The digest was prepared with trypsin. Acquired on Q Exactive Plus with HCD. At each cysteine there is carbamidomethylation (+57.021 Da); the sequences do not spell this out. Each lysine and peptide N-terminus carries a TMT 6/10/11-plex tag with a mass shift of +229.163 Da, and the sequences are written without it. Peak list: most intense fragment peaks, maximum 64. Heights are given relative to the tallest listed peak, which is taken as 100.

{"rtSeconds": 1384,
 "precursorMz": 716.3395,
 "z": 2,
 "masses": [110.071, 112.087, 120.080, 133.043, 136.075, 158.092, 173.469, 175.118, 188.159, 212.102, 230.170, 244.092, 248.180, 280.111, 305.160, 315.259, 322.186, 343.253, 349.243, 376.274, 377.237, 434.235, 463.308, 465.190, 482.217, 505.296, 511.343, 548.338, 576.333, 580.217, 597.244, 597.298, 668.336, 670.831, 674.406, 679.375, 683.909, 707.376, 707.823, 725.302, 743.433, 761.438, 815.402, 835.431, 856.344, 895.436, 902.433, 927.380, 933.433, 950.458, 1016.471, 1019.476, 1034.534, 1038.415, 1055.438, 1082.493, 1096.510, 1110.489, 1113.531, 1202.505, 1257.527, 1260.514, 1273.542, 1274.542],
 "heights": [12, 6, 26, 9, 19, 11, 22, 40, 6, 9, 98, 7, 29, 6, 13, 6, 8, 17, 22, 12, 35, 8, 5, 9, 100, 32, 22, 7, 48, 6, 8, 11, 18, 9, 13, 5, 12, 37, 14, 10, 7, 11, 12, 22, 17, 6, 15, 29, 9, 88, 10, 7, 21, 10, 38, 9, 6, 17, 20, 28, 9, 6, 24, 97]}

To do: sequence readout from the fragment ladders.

The neutral mass is 1430.664 Da for the 2+ precursor at m/z 716.3395.

With water plus a proton (19.018) as the starting point, the y ladder from the C-terminus reads:
y1 175.118: +156.100 = R
y2 322.186: +147.068 = F
y3 482.217: +160.031 = C(+57.02)
y4 597.244: +115.027 = D
y5 725.302: +128.058 = Q
y6 856.344: +131.042 = M
y7 927.380: +71.036 = A
y8 1055.438: +128.058 = Q
Intact peptide (MH+) less the final y ion: 376.23 = F with the terminal +229.16

b series from the N-terminal end, starting value H+ (1.007):
b1 377.237: +376.230 = F with the terminal +229.16
b2 505.296: +128.059 = Q
b3 576.333: +71.037 = A
b4 707.376: +131.043 = M
b5 835.431: +128.055 = Q
b6 950.458: +115.027 = D
b7 1110.489: +160.031 = C(+57.02)
The whole peptide (MH+ - H2O) lies 303.17 above the last b ion, matching tentatively F + R, order unknown

So the match is FQAMQDCFR, and its mass works out to 1430.664 Da.

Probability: 99%
Identified fragments: 112.087 Imm-R-NH3, 120.080 Imm-F, 133.043 Imm-C(cam), 158.092 y1-NH3, 175.118 y1, 230.170 intact tag, 244.092 internal QD, 305.160 y2-NH3, 322.186 y2, 349.243 a1, 377.237 b1, 465.190 y3-NH3, 482.217 y3, 505.296 b2, 548.338 a3, 576.333 b3, 580.217 y4-NH3, 597.244 y4, 679.375 a4, 707.376 b4, 707.823 precursor-NH3++, 725.302 y5, 835.431 b5, 856.344 y6, 927.380 y7, 933.433 b6-NH3, 950.458 b6, 1038.415 y8-NH3, 1055.438 y8, 1082.493 a7, 1110.489 b7